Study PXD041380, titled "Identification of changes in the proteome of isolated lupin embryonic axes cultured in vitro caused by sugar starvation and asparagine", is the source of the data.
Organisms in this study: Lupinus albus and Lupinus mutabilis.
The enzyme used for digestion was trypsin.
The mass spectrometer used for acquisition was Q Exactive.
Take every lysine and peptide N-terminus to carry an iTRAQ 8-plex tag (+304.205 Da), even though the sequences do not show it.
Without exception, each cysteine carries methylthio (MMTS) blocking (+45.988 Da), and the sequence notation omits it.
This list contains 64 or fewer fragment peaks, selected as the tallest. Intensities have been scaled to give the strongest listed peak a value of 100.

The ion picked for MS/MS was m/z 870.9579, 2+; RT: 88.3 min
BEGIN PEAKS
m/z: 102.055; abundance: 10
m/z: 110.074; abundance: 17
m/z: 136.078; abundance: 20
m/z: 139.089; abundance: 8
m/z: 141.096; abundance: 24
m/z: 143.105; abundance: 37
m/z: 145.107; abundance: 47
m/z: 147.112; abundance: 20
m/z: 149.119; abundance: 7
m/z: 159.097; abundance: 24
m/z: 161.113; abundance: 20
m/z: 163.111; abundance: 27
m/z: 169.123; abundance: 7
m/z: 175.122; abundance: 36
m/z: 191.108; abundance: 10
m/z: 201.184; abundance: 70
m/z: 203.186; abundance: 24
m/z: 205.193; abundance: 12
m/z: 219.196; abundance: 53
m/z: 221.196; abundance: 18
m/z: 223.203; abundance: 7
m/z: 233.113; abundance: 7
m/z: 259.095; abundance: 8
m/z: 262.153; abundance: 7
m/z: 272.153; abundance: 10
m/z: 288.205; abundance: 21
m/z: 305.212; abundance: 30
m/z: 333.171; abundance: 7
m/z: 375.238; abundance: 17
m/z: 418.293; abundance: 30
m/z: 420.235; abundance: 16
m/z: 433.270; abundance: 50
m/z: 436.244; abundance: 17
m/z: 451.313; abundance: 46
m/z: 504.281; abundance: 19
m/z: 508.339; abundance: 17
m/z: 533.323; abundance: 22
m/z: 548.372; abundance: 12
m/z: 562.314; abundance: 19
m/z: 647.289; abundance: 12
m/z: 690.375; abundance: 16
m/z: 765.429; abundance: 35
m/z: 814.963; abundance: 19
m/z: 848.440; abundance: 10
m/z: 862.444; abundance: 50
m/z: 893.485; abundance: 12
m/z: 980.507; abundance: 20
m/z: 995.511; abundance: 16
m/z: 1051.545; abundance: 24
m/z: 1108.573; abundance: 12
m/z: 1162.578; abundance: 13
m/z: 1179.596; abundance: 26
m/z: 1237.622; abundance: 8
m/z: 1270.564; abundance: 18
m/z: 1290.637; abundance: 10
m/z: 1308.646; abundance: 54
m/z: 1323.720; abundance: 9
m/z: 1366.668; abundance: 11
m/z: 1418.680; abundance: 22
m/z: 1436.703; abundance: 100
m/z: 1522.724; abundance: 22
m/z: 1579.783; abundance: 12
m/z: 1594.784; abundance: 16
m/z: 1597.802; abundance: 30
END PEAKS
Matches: {"QEQASFIEEISR": "90%", "QEQASFIEELSR": "10%"}
These differ only by I and L, which have the same mass.
Mods: only the fixed ones
Theoretical neutral mass: 1739.8997 Da
Precursor error: +0.9 ppm
Matched intensity: 33%
Bonds covered: 11 of 11
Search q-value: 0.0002
Fragment matches for the first candidate:
BEGIN PEAKS
m/z: 102.055; abundance: 10; ann: imm(E)
m/z: 110.074; abundance: 17; ann: none
m/z: 136.078; abundance: 20; ann: none
m/z: 139.089; abundance: 8; ann: none
m/z: 141.096; abundance: 24; ann: none
m/z: 143.105; abundance: 37; ann: none
m/z: 145.107; abundance: 47; ann: none
m/z: 147.112; abundance: 20; ann: none
m/z: 149.119; abundance: 7; ann: none
m/z: 159.097; abundance: 24; ann: none
m/z: 161.113; abundance: 20; ann: none
m/z: 163.111; abundance: 27; ann: none
m/z: 169.123; abundance: 7; ann: none
m/z: 175.122; abundance: 36; ann: y1
m/z: 191.108; abundance: 10; ann: none
m/z: 201.184; abundance: 70; ann: none
m/z: 203.186; abundance: 24; ann: none
m/z: 205.193; abundance: 12; ann: none
m/z: 219.196; abundance: 53; ann: none
m/z: 221.196; abundance: 18; ann: none
m/z: 223.203; abundance: 7; ann: none
m/z: 233.113; abundance: 7; ann: none
m/z: 259.095; abundance: 8; ann: none
m/z: 262.153; abundance: 7; ann: y2
m/z: 272.153; abundance: 10; ann: none
m/z: 288.205; abundance: 21; ann: none
m/z: 305.212; abundance: 30; ann: whole tag
m/z: 333.171; abundance: 7; ann: none
m/z: 375.238; abundance: 17; ann: y3
m/z: 418.293; abundance: 30; ann: none
m/z: 420.235; abundance: 16; ann: none
m/z: 433.270; abundance: 50; ann: b1
m/z: 436.244; abundance: 17; ann: none
m/z: 451.313; abundance: 46; ann: none
m/z: 504.281; abundance: 19; ann: y4
m/z: 508.339; abundance: 17; ann: none
m/z: 533.323; abundance: 22; ann: none
m/z: 548.372; abundance: 12; ann: none
m/z: 562.314; abundance: 19; ann: b2
m/z: 647.289; abundance: 12; ann: none
m/z: 690.375; abundance: 16; ann: b3
m/z: 765.429; abundance: 35; ann: none
m/z: 814.963; abundance: 19; ann: none
m/z: 848.440; abundance: 10; ann: b5
m/z: 862.444; abundance: 50; ann: parent-NH3^2
m/z: 893.485; abundance: 12; ann: y7
m/z: 980.507; abundance: 20; ann: y8
m/z: 995.511; abundance: 16; ann: b6
m/z: 1051.545; abundance: 24; ann: y9
m/z: 1108.573; abundance: 12; ann: b7
m/z: 1162.578; abundance: 13; ann: y10-NH3
m/z: 1179.596; abundance: 26; ann: y10
m/z: 1237.622; abundance: 8; ann: b8
m/z: 1270.564; abundance: 18; ann: none
m/z: 1290.637; abundance: 10; ann: y11-H2O
m/z: 1308.646; abundance: 54; ann: y11
m/z: 1323.720; abundance: 9; ann: none
m/z: 1366.668; abundance: 11; ann: b9
m/z: 1418.680; abundance: 22; ann: none
m/z: 1436.703; abundance: 100; ann: none
m/z: 1522.724; abundance: 22; ann: none
m/z: 1579.783; abundance: 12; ann: none
m/z: 1594.784; abundance: 16; ann: none
m/z: 1597.802; abundance: 30; ann: none
END PEAKS